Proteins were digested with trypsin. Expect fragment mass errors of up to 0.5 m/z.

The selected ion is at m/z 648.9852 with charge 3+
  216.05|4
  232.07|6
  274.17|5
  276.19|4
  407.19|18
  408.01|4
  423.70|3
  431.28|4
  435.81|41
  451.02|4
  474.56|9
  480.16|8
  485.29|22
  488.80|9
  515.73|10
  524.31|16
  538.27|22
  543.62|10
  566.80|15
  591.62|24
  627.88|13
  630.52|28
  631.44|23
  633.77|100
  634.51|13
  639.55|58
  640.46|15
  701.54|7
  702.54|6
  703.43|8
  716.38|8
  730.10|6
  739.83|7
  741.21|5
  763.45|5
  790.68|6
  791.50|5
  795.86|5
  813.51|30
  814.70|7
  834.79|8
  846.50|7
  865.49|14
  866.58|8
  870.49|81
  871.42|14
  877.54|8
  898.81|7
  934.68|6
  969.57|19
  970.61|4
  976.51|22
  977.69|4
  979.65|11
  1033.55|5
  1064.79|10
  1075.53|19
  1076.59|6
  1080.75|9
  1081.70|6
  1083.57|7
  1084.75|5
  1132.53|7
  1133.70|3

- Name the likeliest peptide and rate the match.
  GKDFGEENVVGPNDNVVR, 0.99

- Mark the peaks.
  [(870.49, "y8"), (435.81, "y8++"), (813.51, "y7"), (976.51, "b9"), (538.27, "b10++"), (485.29, "y9++"), (969.57, "y9"), (1075.53, "b10"), (407.19, "y7++"), (566.80, "b11++"), (871.42, "y8 13C"), (488.80, "b9++"), (716.38, "y6"), (1132.53, "b11"), (814.70, "y7 13C"), (1076.59, "b10 13C"), (730.10, "b14++"), (763.45, "b7"), (274.17, "y2"), (431.28, "b4-NH3"), (970.61, "y9 13C"), (977.69, "b9 13C"), (1133.70, "b11 13C")]

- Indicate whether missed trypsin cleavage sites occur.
  The peptide has 1, after K2.

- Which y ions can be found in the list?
  y2, y6, y7, y8 and y9.